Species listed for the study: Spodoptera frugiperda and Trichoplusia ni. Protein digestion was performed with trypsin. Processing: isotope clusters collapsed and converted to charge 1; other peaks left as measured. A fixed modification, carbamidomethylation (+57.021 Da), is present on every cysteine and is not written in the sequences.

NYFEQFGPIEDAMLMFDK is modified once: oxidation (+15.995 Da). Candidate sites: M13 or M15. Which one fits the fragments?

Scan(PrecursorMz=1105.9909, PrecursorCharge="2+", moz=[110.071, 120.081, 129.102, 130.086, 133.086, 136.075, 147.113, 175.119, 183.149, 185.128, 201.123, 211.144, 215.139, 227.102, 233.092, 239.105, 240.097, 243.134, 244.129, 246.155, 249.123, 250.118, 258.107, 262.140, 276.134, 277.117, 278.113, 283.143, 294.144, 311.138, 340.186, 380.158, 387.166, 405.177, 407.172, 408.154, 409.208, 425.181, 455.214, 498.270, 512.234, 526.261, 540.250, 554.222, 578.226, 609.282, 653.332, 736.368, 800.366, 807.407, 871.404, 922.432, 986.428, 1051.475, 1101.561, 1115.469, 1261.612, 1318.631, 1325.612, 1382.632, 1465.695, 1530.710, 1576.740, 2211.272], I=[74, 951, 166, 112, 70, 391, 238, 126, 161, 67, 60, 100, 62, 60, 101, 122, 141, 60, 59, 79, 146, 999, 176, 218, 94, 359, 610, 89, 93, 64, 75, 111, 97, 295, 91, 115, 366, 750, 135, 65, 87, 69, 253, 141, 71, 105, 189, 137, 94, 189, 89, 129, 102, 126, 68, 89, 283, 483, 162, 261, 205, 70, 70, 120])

y4 at 540.250 and y5 at 653.332 can be matched with the modification on M13, but not with it on M15. The modification resides on M13; written in full, NYFEQFGPIEDAM(+15.99)LMFDK.

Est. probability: 0.99
Ions assigned:
mz,ion
250.118,a2
120.081,F immonium
425.181,b3
278.113,b2
1318.631,y12-CH4SO
136.075,Y immonium
409.208,y3
277.117,int FE
405.177,int FEQ
1261.612,y11-CH4SO
1382.632,y12
540.250,y4
147.113,y1
262.140,y2
1465.695,y13-CH4SO
807.407,y7-CH4SO
653.332,y5
258.107,int EQ
129.102,y1-H2O
1325.612,y11
183.149,int PI-CO
249.123,int FE-CO
240.097,int EQ-H2O
554.222,b4
736.368,y6-CH4SO
455.214,int PIED
922.432,y8-CH4SO
1051.475,y9-CH4SO
408.154,b3-NH3
130.086,y1-NH3
986.428,y8
211.144,int PI
387.166,int FEQ-H2O
276.134,int QF
800.366,y6
407.172,b3-H2O
283.143,int YF-CO
871.404,y7
1115.469,y9
340.186,int PIE
311.138,int YF
215.139,int IE-CO
243.134,int IE
244.129,y2-H2O